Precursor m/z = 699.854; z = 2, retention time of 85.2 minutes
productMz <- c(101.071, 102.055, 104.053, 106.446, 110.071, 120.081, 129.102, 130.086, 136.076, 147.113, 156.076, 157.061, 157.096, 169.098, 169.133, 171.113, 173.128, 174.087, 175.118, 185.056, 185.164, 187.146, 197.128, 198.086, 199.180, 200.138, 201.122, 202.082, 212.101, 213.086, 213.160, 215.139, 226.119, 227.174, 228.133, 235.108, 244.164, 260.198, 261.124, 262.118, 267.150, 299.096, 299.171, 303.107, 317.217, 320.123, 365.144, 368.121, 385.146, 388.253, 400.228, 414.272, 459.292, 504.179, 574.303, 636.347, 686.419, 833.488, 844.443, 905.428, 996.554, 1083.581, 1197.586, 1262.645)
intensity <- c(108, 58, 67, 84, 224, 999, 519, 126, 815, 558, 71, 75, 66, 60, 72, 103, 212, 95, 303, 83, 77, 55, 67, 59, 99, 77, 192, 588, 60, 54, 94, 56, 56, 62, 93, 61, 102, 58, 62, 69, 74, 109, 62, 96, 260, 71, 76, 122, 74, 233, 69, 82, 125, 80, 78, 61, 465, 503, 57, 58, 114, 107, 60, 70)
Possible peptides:
#1 SNNSYFGGIAAGLK: 99%
Monoisotopic mass: 1397.6939 Da
Explained intensity: 63%
Bonds covered: 10 of 13
Neutral mass: 1397.693 Da
Order not fixed by the main ion series: S1-N2, G7-I9
Peak labels: 120.081 immonium F | 129.102 y1-H2O | 130.086 y1-NH3 | 136.076 immonium Y | 147.113 y1 | 171.113 internal-GI | 174.087 a2 | 185.056 b2-NH3 | 202.082 b2 | 228.133 internal-GGI | 260.198 y2 | 262.118 internal-FGG | 299.096 b3-NH3 | 299.171 internal-GGIA | 317.217 y3 | 365.144 internal-NSY | 385.146 b4-H2O | 388.253 y4 | 459.292 y5 | 686.419 y8 | 833.488 y9 | 996.554 y10 | 1083.581 y11

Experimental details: Multi-omics study (metagenomics, metatranscriptomics, metabolomics and metaproteomics) of fecal microbiomes from people with Parkinson's disease, people with idiopathic REM sleep behaviour disorder (a prodrome of Parkinson's disease) and healthy controls. These runs are label-free metaproteomics of stool samples, aimed at functional differences of the gut microbiome between the groups. Digestion of the proteins employed trypsin. What were the spectra measured on? Q Exactive HF.